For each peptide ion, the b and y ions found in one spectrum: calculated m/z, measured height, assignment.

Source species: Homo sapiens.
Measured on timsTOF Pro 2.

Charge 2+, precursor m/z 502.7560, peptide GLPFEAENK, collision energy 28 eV
  261.156 705 = y(2)+
  390.198 530 = y(3)+
  461.235 434 = y(4)+
  590.278 491 = y(5)+
  737.346 999 = y(6)+
  834.399 946 = y(7)+

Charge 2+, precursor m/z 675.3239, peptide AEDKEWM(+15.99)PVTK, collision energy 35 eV
  248.160 739 = y(2)+
  444.282 999 = y(4)+
  591.317 581 = y(5)+
  759.331 461 = b(6)+
  777.396 543 = y(6)+
  906.366 472 = b(7)+
  906.439 413 = y(7)+
  1034.534 434 = y(8)+
  1102.487 429 = b(9)+
  1149.561 451 = y(9)+

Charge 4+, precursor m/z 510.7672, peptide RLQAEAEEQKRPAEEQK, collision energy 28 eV
  398.251 470 = b(3)+
  469.288 576 = b(4)+
  598.331 529 = b(5)+
  669.368 470 = b(6)+
  701.346 449 = y(6)+
  721.865 999 = y(12)++
  798.410 729 = b(7)+
  821.905 502 = y(14)++
  883.445 703 = b(15)++

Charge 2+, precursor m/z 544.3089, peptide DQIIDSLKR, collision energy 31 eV
  357.177 776 = b(3)+
  503.330 457 = y(4)+
  618.357 813 = y(5)+
  731.441 999 = y(6)+
  844.525 521 = y(7)+
  913.499 404 = b(8)+